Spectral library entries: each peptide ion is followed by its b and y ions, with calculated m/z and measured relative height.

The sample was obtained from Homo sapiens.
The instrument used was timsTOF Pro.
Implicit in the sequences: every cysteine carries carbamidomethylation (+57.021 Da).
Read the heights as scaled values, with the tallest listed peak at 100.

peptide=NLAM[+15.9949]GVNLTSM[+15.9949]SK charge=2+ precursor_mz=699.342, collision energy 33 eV
228.134 = 32 [b2]
234.145 = 34 [y2]
299.171 = 20 [b3]
381.180 = 34 [y3]
446.207 = 46 [b4]
468.212 = 35 [y4]
503.228 = 22 [b5]
569.260 = 30 [y5]
602.297 = 26 [b6]
682.344 = 40 [y6]
716.340 = 30 [b7]
796.387 = 38 [y7]
829.424 = 33 [b8]
895.455 = 28 [y8]
930.471 = 17 [b9]
952.477 = 100 [y9]
1017.503 = 18 [b10]
1099.512 = 22 [y10]
1170.549 = 32 [y11]

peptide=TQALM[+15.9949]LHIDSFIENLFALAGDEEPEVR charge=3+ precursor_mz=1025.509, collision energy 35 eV
500.283 = 36 [y4]
557.772 = 68 [y10(2+)]
629.325 = 39 [y5]
666.825 = 100 [y12(2+)]
723.367 = 65 [y13(2+)]
758.368 = 50 [y6]
844.910 = 48 [y15(2+)]
871.943 = 60 [b15(2+)]
873.395 = 63 [y7]
930.416 = 15 [y8]
945.477 = 41 [b16(2+)]
980.995 = 84 [b17(2+)]
1001.453 = 42 [y9]
1037.537 = 16 [b18(2+)]
1039.524 = 62 [b9]
1073.056 = 50 [b19(2+)]
1101.567 = 52 [b20(2+)]
1114.537 = 14 [y10]
1159.080 = 63 [b21(2+)]
1288.123 = 41 [b23(2+)]
1332.643 = 6 [y12]

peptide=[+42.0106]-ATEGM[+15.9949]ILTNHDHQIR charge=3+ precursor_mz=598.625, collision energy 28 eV
215.103 = 64 [b2]
344.145 = 48 [b3]
401.167 = 61 [b4]
403.207 = 94 [y6(2+)]
416.262 = 42 [y3]
510.752 = 77 [y8(2+)]
548.202 = 43 [b5]
553.320 = 29 [y4]
567.294 = 57 [y9(2+)]
623.836 = 51 [y10(2+)]
668.347 = 33 [y5]
697.354 = 100 [y11(2+)]
725.865 = 93 [y12(2+)]
790.386 = 64 [y13(2+)]
805.406 = 32 [y6]
840.910 = 16 [y14(2+)]
919.449 = 24 [y7]
1020.497 = 45 [y8]
1133.581 = 25 [y9]
1246.665 = 44 [y10]

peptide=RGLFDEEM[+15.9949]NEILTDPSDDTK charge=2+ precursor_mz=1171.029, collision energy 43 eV
248.160 = 100 [y2]
363.187 = 73 [y3]
565.246 = 58 [y5]
589.309 = 69 [b5]
662.299 = 82 [y6]

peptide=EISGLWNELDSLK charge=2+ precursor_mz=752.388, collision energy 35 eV
243.134 = 45 [b2]
260.197 = 34 [y2]
330.166 = 24 [b3]
347.229 = 17 [y3]
387.187 = 46 [b4]
462.256 = 56 [y4]
500.271 = 69 [b5]
575.340 = 59 [y5]
686.351 = 14 [b6]
704.383 = 52 [y6]
818.425 = 61 [y7]
929.436 = 40 [b8]
1004.505 = 100 [y8]
1042.520 = 9 [b9]
1117.589 = 18 [y9]
1157.547 = 21 [b10]
1174.610 = 24 [y10]
1244.579 = 27 [b11]
1261.642 = 35 [y11]
1357.663 = 23 [b12]

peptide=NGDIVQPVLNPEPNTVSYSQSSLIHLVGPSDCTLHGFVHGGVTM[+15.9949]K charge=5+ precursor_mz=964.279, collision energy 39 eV
287.099 = 40 [b3]
400.183 = 82 [b4]
499.251 = 64 [b5]
627.310 = 47 [b6]
823.431 = 17 [b8]
936.515 = 23 [b9]
958.443 = 40 [y18(2+)]
1007.977 = 61 [y19(2+)]
1048.524 = 100 [y10]
1050.558 = 25 [b10]
1064.519 = 38 [y20(2+)]
1147.611 = 34 [b11]

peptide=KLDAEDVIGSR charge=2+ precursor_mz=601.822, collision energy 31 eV
242.186 = 73 [b2]
319.172 = 76 [y3]
357.213 = 98 [b3]
428.250 = 68 [b4]
531.325 = 100 [y5]
557.293 = 50 [b5]
646.352 = 41 [y6]
672.320 = 11 [b6]
775.394 = 67 [y7]
846.432 = 88 [y8]
961.458 = 49 [y9]
1028.526 = 59 [b10]
1074.543 = 83 [y10]